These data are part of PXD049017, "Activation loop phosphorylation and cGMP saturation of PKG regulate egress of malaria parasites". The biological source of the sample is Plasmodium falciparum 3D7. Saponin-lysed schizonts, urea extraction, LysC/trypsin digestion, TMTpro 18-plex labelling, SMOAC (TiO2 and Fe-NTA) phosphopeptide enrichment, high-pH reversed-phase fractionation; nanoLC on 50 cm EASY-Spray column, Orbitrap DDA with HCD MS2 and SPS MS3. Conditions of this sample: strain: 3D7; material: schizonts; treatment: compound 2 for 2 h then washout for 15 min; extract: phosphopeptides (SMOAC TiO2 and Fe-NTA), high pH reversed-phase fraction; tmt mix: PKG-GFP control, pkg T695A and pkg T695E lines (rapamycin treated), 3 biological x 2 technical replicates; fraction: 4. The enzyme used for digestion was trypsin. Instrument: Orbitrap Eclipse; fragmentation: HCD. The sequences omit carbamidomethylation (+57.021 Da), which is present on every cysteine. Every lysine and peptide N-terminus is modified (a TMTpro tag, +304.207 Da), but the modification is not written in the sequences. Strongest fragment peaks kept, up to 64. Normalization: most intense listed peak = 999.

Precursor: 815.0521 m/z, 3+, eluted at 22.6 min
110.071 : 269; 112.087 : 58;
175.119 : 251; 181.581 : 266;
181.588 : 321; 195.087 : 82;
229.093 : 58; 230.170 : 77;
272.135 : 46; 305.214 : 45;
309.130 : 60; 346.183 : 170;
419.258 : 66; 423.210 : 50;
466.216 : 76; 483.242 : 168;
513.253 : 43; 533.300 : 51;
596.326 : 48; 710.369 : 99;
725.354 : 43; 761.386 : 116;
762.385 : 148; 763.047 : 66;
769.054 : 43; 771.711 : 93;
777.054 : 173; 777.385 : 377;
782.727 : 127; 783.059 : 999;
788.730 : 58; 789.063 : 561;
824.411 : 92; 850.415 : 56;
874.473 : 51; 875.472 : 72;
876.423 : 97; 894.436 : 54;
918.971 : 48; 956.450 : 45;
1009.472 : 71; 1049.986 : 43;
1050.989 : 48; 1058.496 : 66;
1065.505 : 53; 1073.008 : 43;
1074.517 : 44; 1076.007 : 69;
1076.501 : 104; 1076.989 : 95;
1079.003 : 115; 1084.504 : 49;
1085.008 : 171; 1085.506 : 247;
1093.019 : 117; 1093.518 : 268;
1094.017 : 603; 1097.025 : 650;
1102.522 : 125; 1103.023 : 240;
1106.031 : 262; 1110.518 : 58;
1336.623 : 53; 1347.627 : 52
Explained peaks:
| m/z | ion |
|---|---|
| 110.071 | imm H |
| 175.119 | y1 |
| 346.183 | y3 |
| 483.242 | y4 |
| 761.386 | b4 |
| 710.369 | y6 |
| 824.411 | y7 |
| 466.216 | y4-NH3 |
| 419.258 | b1 |
| 112.087 | imm R-NH3 |
| 533.300 | b2 |
| 874.473 | b5 |
| 596.326 | y5 |
| 272.135 | y2-NH3 |
| 305.214 | intact tag |
Peptide call: NNNNIHGNRNS[+79.9663]NNIHGNR
How sure: firm, 99%
PTMs: phosphorylation on S11
Formula: C87[13C]7H153N38[15N]2O35P
Intensity explained: 17%
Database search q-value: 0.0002
Measured neutral mass: 2442.134 Da
Order not fixed by the main ion series: H6-S11, G16-N17